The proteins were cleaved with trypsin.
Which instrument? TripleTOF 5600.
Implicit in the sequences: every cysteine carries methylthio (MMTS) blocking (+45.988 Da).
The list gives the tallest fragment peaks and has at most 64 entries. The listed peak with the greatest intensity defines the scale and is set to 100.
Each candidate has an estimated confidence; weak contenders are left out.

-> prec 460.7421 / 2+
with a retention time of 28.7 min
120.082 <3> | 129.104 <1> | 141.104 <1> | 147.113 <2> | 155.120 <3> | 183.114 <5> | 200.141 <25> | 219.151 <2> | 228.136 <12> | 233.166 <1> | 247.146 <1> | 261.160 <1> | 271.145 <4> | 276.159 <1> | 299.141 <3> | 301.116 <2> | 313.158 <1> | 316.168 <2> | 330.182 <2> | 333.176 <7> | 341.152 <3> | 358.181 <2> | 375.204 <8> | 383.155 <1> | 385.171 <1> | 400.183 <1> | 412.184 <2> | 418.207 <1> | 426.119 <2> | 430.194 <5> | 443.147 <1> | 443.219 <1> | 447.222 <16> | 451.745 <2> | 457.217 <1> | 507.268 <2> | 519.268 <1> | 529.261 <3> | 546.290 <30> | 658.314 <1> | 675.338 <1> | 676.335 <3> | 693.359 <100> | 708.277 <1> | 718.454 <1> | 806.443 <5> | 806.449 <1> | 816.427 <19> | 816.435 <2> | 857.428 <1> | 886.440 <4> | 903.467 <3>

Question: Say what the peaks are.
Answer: 147.113 = y1+ +K, 276.159 = y2+ +E, 333.176 = y3+ +G, 447.222 = y4+ +N, 546.290 = y5+ +V, 693.359 = y6+ +F, 806.443 = y7+ +L, 228.136 = b2+ +NL, 375.204 = b3+ +F, 129.104 = y1-H2O+, 430.194 = y4-NH3+, 529.261 = y5-NH3+, 676.335 = y6-NH3+, 358.181 = b3-NH3+, 200.141 = a2+, 451.745 = precursor-H2O++, 219.151 = internal-FV-CO, 233.166 = internal-LF-CO, 247.146 = internal-FV, 261.160 = internal-LF, 301.116 = internal-NGE, 400.183 = internal-VNGE, 418.207 = internal-FVNG, 120.082 = Imm-F

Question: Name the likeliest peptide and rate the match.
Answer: NLFVNGEK (99%)

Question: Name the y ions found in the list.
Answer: y1, y2, y3, y4, y5, y6 and y7.

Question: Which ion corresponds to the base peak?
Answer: m/z 693.359 represents y6+, namely the last 6 residues (FVNGEK), charge 1+.

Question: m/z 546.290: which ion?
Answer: The ion y5+ gives the peak at m/z 546.290; it corresponds to the last 5 residues (VNGEK), charge 1+.

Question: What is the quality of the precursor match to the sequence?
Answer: From the calculated m/z, 460.7454, an error of -7.3 ppm follows.